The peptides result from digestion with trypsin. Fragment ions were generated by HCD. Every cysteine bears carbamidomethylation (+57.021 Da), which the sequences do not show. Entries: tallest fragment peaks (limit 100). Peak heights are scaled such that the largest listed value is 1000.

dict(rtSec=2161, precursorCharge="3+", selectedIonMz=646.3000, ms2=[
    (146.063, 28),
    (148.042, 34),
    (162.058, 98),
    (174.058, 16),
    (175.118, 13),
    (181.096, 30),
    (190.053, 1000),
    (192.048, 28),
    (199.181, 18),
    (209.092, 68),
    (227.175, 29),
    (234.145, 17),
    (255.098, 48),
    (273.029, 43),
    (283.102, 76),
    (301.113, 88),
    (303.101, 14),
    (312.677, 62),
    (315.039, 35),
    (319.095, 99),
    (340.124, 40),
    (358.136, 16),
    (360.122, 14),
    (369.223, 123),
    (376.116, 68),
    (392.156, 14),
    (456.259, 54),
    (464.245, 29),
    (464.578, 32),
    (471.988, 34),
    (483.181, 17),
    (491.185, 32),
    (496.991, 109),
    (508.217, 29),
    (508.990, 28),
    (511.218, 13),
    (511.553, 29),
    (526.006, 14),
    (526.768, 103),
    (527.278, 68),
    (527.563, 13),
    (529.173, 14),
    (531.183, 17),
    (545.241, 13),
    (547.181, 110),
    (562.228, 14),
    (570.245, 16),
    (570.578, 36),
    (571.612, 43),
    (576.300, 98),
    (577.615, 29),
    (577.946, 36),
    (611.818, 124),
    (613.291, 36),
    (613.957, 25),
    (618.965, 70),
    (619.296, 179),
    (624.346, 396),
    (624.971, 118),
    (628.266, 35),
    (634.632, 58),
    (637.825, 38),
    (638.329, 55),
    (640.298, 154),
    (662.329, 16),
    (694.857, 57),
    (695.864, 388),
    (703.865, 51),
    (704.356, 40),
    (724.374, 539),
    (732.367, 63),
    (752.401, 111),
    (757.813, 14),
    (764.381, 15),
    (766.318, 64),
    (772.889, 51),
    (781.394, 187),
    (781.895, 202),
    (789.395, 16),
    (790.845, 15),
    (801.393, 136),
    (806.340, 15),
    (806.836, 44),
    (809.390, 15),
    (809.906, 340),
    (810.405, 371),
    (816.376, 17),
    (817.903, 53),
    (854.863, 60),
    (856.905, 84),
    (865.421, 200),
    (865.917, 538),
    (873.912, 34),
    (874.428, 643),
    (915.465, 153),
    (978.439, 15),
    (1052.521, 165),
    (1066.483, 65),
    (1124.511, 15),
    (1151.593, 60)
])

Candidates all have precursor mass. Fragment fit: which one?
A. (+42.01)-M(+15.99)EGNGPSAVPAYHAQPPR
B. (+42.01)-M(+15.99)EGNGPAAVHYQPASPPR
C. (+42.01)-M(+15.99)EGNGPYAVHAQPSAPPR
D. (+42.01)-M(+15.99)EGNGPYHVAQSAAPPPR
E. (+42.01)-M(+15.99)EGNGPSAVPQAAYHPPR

Result: B, (+42.01)-M(+15.99)EGNGPAAVHYQPASPPR.

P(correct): 99%
Peak labels:
162.058 a1
175.118 y1
190.053 b1
255.098 b2-CH4SO
283.102 int(EGN-H2O)
301.113 int(EGN)
312.677 y6 2+
319.095 b2
358.136 int(EGNG)
369.223 y3
376.116 b3
456.259 y4
483.181 b5-CH4SO
526.768 y9 2+
529.173 b5-H2O
547.181 b5
576.300 y10 2+
611.818 y11 2+
624.346 y6
624.971 parent-CH4SO 3+
638.329 y12-H2O 2+
640.298 parent-H2O 3+
695.864 y13 2+
724.374 y14 2+
752.401 y7
772.889 y15-NH3 2+
781.394 y15 2+
781.895 y15 2+ 13C
801.393 y16-NH3 2+
809.906 y16 2+
810.405 y16 2+ 13C
865.421 y17-H2O 2+
865.917 y17-NH3 2+
874.428 y17 2+
915.465 y8
1052.521 y9
1151.593 y10